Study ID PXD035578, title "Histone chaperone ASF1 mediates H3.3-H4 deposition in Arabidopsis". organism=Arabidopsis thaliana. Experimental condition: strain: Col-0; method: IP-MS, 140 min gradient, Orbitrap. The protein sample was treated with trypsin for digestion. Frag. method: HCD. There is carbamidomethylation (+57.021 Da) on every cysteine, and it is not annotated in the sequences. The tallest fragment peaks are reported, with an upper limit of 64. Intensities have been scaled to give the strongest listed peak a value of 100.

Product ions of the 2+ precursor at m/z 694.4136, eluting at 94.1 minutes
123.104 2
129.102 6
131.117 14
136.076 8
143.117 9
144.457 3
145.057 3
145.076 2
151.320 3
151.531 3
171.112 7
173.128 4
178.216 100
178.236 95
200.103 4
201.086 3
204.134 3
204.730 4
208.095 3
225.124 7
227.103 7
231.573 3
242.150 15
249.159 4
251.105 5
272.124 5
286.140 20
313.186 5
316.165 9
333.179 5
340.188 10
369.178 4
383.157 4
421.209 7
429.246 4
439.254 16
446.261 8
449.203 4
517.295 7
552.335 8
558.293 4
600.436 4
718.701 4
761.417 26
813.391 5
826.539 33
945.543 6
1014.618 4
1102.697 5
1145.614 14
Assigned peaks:
| m/z | ion |
|---|---|
| 826.539 | y(7) |
| 171.112 | b(2) |
| 286.140 | b(3) |
| 449.203 | b(4) |
| 129.102 | y(1)-H2O |
| 143.117 | a(2) |
| 421.209 | a(4) |
| 136.076 | imm Y |
Proposed peptide: GLDYIPEIVLKK
Confidence: strong, 90%
PTMs: none
Chemical formula: C66H110N14O18
Monoisotopic mass: 1386.8123 Da
Explained intensity: 18%
Bonds covered: 4 of 11
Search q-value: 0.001
Precursor neutral mass: 1386.813 Da
Order taken from the database: G1-L2, P6-K12
Another precursor seems to contribute: IQAEALPFALEGK/2 at m/z 693.89, with y(2) 204.134, b(2) 242.150, b(3) 313.186, y(3) 333.179, y(4) 446.261, y(5) 517.295, y(7) 761.417, y(9) 945.543, y(11) 1145.614